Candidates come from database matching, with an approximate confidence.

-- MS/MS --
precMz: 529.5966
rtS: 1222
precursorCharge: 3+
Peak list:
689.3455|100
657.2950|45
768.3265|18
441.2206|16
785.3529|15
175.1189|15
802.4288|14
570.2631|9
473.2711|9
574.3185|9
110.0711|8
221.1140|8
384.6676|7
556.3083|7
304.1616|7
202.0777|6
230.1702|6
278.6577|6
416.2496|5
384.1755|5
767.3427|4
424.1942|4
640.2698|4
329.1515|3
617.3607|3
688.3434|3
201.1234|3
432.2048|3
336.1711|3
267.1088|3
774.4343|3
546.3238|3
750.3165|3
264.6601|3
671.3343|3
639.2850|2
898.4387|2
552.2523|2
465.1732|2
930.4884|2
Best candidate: (tmt)-WGTDLQSEHER, very high, 99%
PTMs: a TMT 6/10/11-plex tag on the N-terminus | Monoisotopic mass: 1585.7688 Da | Precursor mass error: -0.5 ppm | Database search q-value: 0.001 | Measured neutral mass: 1585.768 Da | Order taken from the database: none
Fragment ions: 689.3455 = b4 | 657.2950 = y5 | 768.3265 = y6-NH3 | 441.2206 = y3 | 785.3529 = y6 | 175.1189 = y1 | 802.4288 = b5 | 570.2631 = y4 | 473.2711 = b2 | 574.3185 = b3 | 110.0711 = imm(H) | 221.1140 = y3++ | 384.6676 = y6-NH3++ | 556.3083 = b3-H2O | 304.1616 = y2 | 230.1702 = cleaved tag | 416.2496 = b1 | 384.1755 = y6-H2O++ | 767.3427 = y6-H2O | 424.1942 = y3-NH3 | 640.2698 = y5-NH3 | 329.1515 = y5++ | 267.1088 = internal-EH | 774.4343 = a5 | 546.3238 = a3 | 671.3343 = b4-H2O | 639.2850 = y5-H2O | 898.4387 = y7 | 552.2523 = y4-H2O | 930.4884 = b6

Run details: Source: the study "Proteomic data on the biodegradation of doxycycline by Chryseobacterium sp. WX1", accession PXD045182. Organism(s): Chryseobacterium sp. P567. Experimental condition: strain: WX1; material: cells; time: 24 h; medium: doxycycline degradation medium. Proteolysis: trypsin. The spectra come from Orbitrap Exploris 480, and fragmentation was by HCD.